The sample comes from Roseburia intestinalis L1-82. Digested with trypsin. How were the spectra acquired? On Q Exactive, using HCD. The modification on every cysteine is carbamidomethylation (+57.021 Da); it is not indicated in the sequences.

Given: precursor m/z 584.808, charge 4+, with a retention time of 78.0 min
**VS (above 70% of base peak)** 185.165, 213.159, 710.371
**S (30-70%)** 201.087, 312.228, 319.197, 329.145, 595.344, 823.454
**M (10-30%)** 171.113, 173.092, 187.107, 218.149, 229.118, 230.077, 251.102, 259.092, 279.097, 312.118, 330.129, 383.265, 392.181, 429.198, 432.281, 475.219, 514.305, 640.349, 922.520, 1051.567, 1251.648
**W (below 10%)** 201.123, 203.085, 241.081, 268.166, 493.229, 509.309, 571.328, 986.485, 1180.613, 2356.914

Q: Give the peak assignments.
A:
y2: 218.149
y3: 319.197
y4: 432.281
y5: 595.344
y6: 710.371
y7: 823.454
y8: 922.520
y9: 1051.567
y10: 1180.613
y11: 1251.648
b2: 213.159
b3: 312.228
b4: 383.265
b5: 514.305
b6: 571.328
y2-NH3: 201.123
b7-H2O: 640.349
a2: 185.165
VA internal: 171.113
TA internal: 173.092
SV internal: 187.107
AE internal: 201.087
AM internal: 203.085
EV internal: 229.118
ND internal: 230.077
EE-H2O internal: 241.081
DY-CO internal: 251.102
EE internal: 259.092
DY internal: 279.097
AEE-H2O internal: 312.118
VND internal: 329.145
AEE internal: 330.129
IDY internal: 392.181
VAEE internal: 429.198
DYLT internal: 493.229

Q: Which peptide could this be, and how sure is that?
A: VIVAMGSVNDVAEEVIDYLTAK (confident)

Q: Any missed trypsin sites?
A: There are none.